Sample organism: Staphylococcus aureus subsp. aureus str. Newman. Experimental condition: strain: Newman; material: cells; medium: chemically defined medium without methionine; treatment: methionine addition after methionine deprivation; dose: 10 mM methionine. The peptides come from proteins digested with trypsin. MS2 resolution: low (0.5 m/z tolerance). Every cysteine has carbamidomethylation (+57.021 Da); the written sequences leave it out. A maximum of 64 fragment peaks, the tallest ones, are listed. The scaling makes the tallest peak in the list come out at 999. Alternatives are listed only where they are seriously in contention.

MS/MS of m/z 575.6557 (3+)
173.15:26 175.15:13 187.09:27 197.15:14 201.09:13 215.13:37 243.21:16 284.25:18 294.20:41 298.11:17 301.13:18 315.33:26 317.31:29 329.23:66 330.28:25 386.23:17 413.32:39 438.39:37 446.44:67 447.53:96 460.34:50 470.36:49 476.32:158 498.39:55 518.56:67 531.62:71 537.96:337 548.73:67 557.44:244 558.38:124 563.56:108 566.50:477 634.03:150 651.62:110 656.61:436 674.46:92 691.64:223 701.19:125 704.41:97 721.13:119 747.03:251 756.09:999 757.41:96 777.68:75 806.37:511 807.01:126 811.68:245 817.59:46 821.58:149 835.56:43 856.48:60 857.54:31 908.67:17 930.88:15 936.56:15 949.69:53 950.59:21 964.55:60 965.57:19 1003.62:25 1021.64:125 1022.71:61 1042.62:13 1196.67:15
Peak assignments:
y1	175.15
y6	757.41
y9++	548.73
y11++	634.03
y12++	691.64
y13++	756.09
y14++	806.37
y14+++	537.96
b2	215.13
b11	1196.67
y13-H2O++	747.03
a2	187.09
Best candidate: LTEDGLTHTLDIIKR (99%)
Mods: none | Chemical formula: C75H129N21O25 | Calculated mass: 1723.9468 Da | Matched intensity: 40% | Bonds covered: 8 of 14 | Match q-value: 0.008 | Precursor neutral mass: 1723.945 Da | Residues whose order the peaks leave open: G5-L6, T7-T9, L10-D11, I12-K14